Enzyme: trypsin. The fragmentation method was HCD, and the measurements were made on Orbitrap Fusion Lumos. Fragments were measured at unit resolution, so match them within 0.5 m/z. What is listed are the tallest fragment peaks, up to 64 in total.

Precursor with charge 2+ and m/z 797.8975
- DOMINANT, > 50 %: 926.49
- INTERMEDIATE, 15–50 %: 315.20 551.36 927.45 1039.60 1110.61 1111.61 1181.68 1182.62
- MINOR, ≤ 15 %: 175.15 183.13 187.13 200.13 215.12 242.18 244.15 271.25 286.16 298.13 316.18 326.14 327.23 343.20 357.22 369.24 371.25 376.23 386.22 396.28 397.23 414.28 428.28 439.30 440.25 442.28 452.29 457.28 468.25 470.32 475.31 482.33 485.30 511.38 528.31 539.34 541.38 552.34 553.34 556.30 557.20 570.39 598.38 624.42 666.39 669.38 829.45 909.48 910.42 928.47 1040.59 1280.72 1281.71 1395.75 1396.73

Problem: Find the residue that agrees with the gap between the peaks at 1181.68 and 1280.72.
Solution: For a gap of 99.04, the match is valine (V), with residue mass 99.07.

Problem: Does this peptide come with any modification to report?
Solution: The answer is no.

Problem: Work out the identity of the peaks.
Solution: 175.15 y(1), 452.29 y(3), 551.36 y(4), 666.39 y(5), 829.45 y(6), 926.49 y(7), 1039.60 y(8), 1110.61 y(9), 1181.68 y(10), 1280.72 y(11), 1395.75 y(12), 200.13 b(2), 315.20 b(3), 414.28 b(4), 485.30 b(5), 556.30 b(6), 669.38 b(7), 909.48 y(7)-NH3, 183.13 b(2)-NH3, 298.13 b(3)-NH3, 396.28 b(4)-H2O, 397.23 b(4)-NH3, 468.25 b(5)-NH3, 539.34 b(6)-NH3, 386.22 a(4), 457.28 a(5), 552.34 y(4)+i, 557.20 b(6)+i, 910.42 y(7)-NH3+i, 927.45 y(7)+i, 1040.59 y(8)+i, 1111.61 y(9)+i, 1182.62 y(10)+i, 1281.71 y(11)+i, 1396.73 y(12)+i

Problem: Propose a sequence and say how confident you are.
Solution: AQDVAALPYDVYNR (0.99)

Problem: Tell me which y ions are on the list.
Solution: y1, y3, y4, y5, y6, y7, y8, y9, y10, y11 and y12.

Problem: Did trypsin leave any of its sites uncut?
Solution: No, none.

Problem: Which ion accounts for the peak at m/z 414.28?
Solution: The peak at m/z 414.28 is assigned to b(4), which represents the first 4 residues (AQDV), charge 1+.

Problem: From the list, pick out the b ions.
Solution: b2, b3, b4, b5, b6 and b7.